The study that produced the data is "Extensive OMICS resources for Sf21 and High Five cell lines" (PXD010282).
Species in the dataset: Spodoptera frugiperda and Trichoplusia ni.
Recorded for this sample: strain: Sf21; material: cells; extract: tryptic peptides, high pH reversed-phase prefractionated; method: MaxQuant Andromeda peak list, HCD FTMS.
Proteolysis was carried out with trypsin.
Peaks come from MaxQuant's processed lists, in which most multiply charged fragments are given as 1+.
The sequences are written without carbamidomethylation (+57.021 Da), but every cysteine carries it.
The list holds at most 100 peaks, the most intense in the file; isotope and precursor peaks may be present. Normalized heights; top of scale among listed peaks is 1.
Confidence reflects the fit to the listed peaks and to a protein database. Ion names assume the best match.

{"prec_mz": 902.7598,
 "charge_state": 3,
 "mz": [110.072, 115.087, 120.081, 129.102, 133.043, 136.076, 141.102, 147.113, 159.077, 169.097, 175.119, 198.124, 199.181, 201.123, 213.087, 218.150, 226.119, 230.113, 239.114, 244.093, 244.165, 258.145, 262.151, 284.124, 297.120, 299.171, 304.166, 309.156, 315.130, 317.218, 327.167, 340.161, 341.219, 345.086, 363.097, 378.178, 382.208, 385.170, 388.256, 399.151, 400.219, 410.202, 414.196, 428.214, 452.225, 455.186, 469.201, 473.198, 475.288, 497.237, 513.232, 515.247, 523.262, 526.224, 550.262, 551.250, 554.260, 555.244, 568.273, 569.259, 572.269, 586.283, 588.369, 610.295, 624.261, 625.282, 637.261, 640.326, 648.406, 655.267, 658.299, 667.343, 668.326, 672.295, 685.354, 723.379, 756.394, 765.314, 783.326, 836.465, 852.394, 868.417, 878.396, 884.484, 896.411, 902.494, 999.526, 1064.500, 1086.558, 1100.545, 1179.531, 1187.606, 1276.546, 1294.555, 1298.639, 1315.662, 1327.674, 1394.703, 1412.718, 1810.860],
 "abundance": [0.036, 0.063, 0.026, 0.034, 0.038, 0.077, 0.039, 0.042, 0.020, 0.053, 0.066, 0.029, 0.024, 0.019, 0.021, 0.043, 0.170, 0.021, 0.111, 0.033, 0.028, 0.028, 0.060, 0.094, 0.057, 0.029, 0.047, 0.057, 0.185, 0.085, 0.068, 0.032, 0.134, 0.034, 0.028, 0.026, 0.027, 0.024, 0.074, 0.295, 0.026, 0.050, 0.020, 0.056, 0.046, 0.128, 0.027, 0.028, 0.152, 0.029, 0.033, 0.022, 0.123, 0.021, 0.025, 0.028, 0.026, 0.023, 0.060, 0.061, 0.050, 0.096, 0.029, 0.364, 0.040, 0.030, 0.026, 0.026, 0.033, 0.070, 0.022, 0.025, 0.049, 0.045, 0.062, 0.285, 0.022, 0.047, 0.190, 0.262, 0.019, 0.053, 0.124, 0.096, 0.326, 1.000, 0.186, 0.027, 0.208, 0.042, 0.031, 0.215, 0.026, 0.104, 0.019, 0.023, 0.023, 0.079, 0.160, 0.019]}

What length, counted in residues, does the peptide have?
Residues: 24.

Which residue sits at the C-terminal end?
R (arginine).

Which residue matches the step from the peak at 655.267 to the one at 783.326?
Between the peaks lies a gap of 128.059, matching glutamine (Q), for which the residue mass is 128.059.

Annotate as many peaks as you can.
ion	m/z
y1 +R	175.119
y2 +S	262.151
y3 +W[+3.9949]	452.225
y4 +A	523.262
y5 +S	610.295
y6 +I	723.379
y7 +L	836.465
y8 +Y	999.526
y9 +S	1086.558
y10 +T	1187.606
y11 +Q	1315.662
y12 +P	1412.718
y16	1810.860
b2 +TH	239.114
b3 +T	340.161
b4 +E	469.201
b5 +G	526.224
b6 +E	655.267
b7 +Q	783.326
b8 +L	896.411
b9++ +P	497.237
b10 +A	1064.500
b11 +D	1179.531
b12 +D	1294.555
y11-NH3	1298.639
y12-H2O	1394.703
b6-H2O	637.261
b7-H2O	765.314
b8-H2O	878.396
b12-H2O	1276.546
a8	868.417
PA-CO internal	141.102
SA internal	159.077
PA internal	169.097
PQ-CO internal	198.124
IS internal	201.123
DP internal	213.087
PQ internal	226.119
QT internal	230.113
PAD internal	284.124
GEQ-H2O internal	297.120
PQT-H2O internal	309.156
GEQ internal	315.130
PQT internal	327.167
PADD internal	399.151
PQTS internal	414.196
GEQL internal	428.214
PADDPQ internal	624.261
immonium H	110.072
immonium Y	136.076

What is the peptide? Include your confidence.
#1 THTEGEQLPADDPQTSYLISAW[+3.9949]SR	90%

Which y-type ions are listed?
y1, y2, y3, y4, y5, y6, y7, y8, y9, y10, y11, y12 and y16.